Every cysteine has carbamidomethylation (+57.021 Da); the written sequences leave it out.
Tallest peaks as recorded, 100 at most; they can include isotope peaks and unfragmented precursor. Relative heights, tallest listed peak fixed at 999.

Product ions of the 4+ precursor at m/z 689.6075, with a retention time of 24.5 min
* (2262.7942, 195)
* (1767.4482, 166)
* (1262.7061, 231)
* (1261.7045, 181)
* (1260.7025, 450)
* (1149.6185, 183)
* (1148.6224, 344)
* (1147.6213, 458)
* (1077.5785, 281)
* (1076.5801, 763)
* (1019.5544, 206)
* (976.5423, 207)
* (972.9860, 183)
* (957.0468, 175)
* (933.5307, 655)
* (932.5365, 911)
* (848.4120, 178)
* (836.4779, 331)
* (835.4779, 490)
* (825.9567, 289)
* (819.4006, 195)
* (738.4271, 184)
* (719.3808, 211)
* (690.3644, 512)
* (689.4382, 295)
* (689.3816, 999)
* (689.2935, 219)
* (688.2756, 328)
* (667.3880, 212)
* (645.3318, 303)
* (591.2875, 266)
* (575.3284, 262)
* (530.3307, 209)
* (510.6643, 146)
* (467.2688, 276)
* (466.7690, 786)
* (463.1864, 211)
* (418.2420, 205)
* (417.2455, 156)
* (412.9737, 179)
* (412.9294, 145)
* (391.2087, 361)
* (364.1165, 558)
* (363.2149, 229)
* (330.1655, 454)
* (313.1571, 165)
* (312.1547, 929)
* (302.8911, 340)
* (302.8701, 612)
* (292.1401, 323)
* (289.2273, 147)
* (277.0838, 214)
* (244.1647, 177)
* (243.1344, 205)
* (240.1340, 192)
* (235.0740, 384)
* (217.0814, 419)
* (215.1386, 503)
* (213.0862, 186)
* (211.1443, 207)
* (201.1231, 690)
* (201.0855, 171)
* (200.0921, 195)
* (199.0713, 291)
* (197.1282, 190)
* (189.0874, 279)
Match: ISEISM(ox)EVAEPGHVLAGSPPAHLIER [99%]
Chemical formula: C120H195N33O39S
Precursor mass error: -0.1 ppm
Matched intensity: 63%
Cleavages seen: 13 of 25
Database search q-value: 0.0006
Protein: Laminin subunit alpha-2 (Lama2, Q60675)
Protein positions: 1350-1375
Organism: Mus musculus
Order taken from the database: I1-S2, I4-E10, P11-V14, I24-R26
What each peak is:
  312.1547 b3-18
  932.5365 y8
  466.7690 y8^2
  1076.5801 y10
  201.1231 b2
  364.1165 internal SM(ox)E
  215.1386 internal EI-28
  835.4779 y7
  1147.6213 y11
  330.1655 b3
  1260.7025 y12
  217.0814 internal SE
  235.0740 internal SM(ox)
  391.2087 internal PGHV
  1148.6224 y11 M+1
  836.4779 y7 M+1
  292.1401 internal PGH
  199.0713 internal SE-18
  825.9567 y16^2
  1077.5785 y10 M+1
  189.0874 internal SE-28
  467.2688 y8^2 M+1
  575.3284 internal PGHVLA
  1262.7061 y12 M+2
  277.0838 internal M(ox)E
  667.3880 y5
  463.1864 internal SM(ox)EV
  530.3307 y4
  1019.5544 y9
  418.2420 y7^2
  243.1344 internal EI
  738.4271 y6
  1149.6185 y11 M+2
  1261.7045 y12 M+1
  201.0855 internal AE
  313.1571 b3-18 M+1
  417.2455 y3

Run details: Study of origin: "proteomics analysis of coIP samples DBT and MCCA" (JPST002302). The biological material was derived from Mus musculus. Sample details: genotype: wild type; treatment: IgG control pull-down. The enzyme used for digestion was trypsin. MS/MS on Q Exactive, fragmentation by HCD.